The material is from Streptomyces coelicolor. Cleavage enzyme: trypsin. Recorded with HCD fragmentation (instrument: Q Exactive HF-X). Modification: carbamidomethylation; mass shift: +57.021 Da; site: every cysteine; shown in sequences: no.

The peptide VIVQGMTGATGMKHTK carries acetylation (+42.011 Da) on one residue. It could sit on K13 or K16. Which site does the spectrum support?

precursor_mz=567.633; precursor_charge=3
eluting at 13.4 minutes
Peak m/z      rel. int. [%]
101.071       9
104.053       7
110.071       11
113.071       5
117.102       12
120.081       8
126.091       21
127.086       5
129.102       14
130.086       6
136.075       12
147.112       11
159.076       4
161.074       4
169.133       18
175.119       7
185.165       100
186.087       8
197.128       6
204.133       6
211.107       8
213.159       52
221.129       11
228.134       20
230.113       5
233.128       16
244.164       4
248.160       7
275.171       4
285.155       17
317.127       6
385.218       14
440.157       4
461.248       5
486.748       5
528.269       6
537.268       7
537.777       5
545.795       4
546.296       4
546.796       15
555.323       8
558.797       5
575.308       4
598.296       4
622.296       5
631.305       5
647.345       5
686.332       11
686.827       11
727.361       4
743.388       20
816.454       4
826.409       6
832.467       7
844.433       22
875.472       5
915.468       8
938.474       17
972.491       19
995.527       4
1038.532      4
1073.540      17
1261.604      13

What is seen for y1 at 147.112, y2 at 248.160 and y3 at 385.218 fits K13 and does not fit K16. The modification is placed on K13, which gives VIVQGMTGATGMK[Acetyl]HTK.

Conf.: confident, 99%
Labelled peaks:
* 147.112 = y1
* 248.160 = y2
* 385.218 = y3
* 555.323 = y4
* 743.388 = y6
* 844.433 = y7
* 915.468 = y8
* 972.491 = y9
* 486.748 = y9++
* 1073.540 = y10
* 537.268 = y10++
* 1261.604 = y12
* 631.305 = y12++
* 213.159 = b2
* 727.361 = b14++
* 129.102 = y1-H2O
* 130.086 = y1-NH3
* 528.269 = y10-H2O++
* 622.296 = y12-H2O++
* 686.332 = y13-H2O++
* 686.827 = y13-NH3++
* 185.165 = a2
* 159.076 = internal TG
* 186.087 = internal QG
* 228.134 = internal VQ
* 230.113 = internal TGA
* 285.155 = internal VQG
* 317.127 = internal QGM
* 101.071 = imm(Q)
* 104.053 = imm(M)
* 110.071 = imm(H)
* 126.091 = imm(K(ac)-NH3)